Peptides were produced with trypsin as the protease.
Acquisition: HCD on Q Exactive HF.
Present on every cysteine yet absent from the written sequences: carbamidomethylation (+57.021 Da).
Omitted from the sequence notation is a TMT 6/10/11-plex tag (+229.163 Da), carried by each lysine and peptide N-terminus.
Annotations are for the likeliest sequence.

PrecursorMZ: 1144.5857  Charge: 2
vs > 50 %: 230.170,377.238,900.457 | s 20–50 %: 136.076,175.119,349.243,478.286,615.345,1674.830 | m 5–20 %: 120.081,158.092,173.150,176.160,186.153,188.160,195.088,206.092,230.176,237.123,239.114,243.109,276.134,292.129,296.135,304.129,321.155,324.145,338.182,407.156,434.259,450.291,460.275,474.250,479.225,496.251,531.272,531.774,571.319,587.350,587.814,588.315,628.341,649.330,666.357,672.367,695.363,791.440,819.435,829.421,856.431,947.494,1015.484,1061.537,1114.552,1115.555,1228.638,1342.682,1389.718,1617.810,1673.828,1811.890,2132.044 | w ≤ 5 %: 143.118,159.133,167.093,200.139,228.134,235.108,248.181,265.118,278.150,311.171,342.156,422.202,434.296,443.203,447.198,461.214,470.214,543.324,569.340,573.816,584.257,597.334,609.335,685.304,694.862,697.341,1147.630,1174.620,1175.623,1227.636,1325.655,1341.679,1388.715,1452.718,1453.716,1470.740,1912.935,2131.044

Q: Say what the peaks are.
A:
120.081  immonium F
136.076  immonium Y
158.092  y_1-NH3
167.093  int HG-CO
175.119  y_1
195.088  int HG
200.139  int NI-CO
228.134  int NI
230.170  intact tag
235.108  int AY
237.123  int TY-CO
239.114  int TH
243.109  int QN
265.118  int TY
276.134  int FQ
292.129  int AYG
296.135  int THG
321.155  y_2-NH3
338.182  y_2
342.156  int HGF
349.243  a_1
377.238  b_1
407.156  int DAYG
422.202  y_3-NH3
443.203  int THGF
447.198  int GFQN
450.291  a_2
460.275  b_2-H2O
470.214  int HGFQ
478.286  b_2
479.225  y_4-NH3
496.251  y_4
587.350  a_3
597.334  b_3-H2O
609.335  y_5
615.345  b_3
628.341  b_9-H2O++
649.330  y_6-NH3
666.357  y_6
672.367  b_4
694.862  b_10++
695.363  b_10++ iso1
791.440  a_5
819.435  b_5
829.421  y_7
900.457  y_8
947.494  b_6
1015.484  y_9
1061.537  b_7
1114.552  y_10
1115.555  y_10 iso1
1174.620  b_8
1175.623  b_8 iso1
1227.636  y_11
1228.638  y_11 iso1
1341.679  y_12
1342.682  y_12 iso1
1388.715  b_10
1389.718  b_10 iso1
1452.718  y_13-NH3
1453.716  y_13-NH3 iso1
1673.828  y_15

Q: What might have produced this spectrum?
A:
#1 FTHGFQNIVDAYGIGTYR | 99%

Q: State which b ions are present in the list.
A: b1, b2, b3, b4, b5, b6, b7, b8 and b10.

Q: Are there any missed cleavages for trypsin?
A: Count: 0.

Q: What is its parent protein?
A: V-type proton ATPase 116 kDa subunit a 1 (Atp6v0a1, Q9Z1G4), residues 377 to 394.